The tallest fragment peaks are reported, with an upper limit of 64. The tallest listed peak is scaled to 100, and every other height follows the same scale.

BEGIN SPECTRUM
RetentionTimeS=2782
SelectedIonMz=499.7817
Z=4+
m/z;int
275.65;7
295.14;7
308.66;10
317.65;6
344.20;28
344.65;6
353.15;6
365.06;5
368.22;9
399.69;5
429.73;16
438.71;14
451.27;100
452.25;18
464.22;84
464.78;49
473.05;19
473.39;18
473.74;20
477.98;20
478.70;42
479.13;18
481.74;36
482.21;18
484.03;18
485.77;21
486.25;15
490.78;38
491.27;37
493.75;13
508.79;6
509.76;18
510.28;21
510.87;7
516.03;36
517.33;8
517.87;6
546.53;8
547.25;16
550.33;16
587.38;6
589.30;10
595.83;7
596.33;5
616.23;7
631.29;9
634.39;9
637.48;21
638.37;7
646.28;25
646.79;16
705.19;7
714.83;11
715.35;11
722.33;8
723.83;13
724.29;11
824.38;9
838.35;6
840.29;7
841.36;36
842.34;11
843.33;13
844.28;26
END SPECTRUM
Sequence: (+304.21)-GGQSANGSAGVAGQVK(+304.21) [secure, 99%]
Modified residues: a TMTpro tag on the N-terminus and a TMTpro tag on K16
Precursor error: -0.9 ppm
Matched intensity: 22%
Bonds covered: 10 of 15
Protein match: Phosphate-binding protein (KY5_3809, A0A291QBG6)
Residues the ladder does not order: G1-Q3, G7-S8, A9-G10, G13-Q14
Annotated peaks: 451.27 (y1), 452.25 (y1 isotope), 517.33 (y8++), 546.53 (b10++), 547.25 (b3), 550.33 (y2), 589.30 (y10++), 595.83 (b11++), 631.29 (b12++), 634.39 (b4), 646.28 (y11++), 705.19 (b5), 723.83 (b14++)

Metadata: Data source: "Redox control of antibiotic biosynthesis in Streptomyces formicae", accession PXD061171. Species sampled: Streptomyces formicae. Experimental condition: material: whole-cell biomass; medium: SFM agar; time: 5 days growth. Enzymatic digestion was performed using trypsin. Instrument: Orbitrap Eclipse; fragmentation: CID. Low-resolution MS/MS; allow 0.5 m/z on fragment masses.